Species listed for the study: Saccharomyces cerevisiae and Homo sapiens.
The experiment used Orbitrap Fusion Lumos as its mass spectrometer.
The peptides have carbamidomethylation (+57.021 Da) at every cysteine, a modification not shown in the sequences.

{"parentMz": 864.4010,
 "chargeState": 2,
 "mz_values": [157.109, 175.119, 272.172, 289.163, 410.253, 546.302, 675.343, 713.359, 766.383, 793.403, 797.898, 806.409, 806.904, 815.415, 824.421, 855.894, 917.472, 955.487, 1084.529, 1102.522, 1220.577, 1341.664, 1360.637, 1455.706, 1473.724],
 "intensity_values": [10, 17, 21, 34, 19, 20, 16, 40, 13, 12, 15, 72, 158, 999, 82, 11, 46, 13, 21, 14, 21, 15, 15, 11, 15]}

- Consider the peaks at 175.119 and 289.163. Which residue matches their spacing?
  A residue mass of 114.043, that of asparagine (N), matches the observed gap of 114.044.

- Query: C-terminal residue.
  Arginine, R.

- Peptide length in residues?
  Residues: 14.

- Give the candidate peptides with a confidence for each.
  RLAS[Phospho]TSDIEEKENR - 0.95

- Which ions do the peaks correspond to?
  175.119	y1 +R
289.163	y2 +N
546.302	y4 +KE
675.343	y5 +E
917.472	y7 +IE
1220.577	y10 +TSD
157.109	y1-18
1360.637	y12-98
1473.724	y13-98
410.253	b4-98
713.359	b7-98
955.487	b9-98
1084.529	b10-98
1341.664	b12-98
1455.706	b13-98
815.415	parent-98^2
855.894	parent-17^2

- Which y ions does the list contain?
  y1, y2, y4, y5, y7 and y10.

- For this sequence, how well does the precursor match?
  Using the theoretical m/z of 864.4016, one obtains an error of -0.7 ppm.

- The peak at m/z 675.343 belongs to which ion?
  m/z 675.343 is y5: the last 5 residues (EKENR), charge 1+.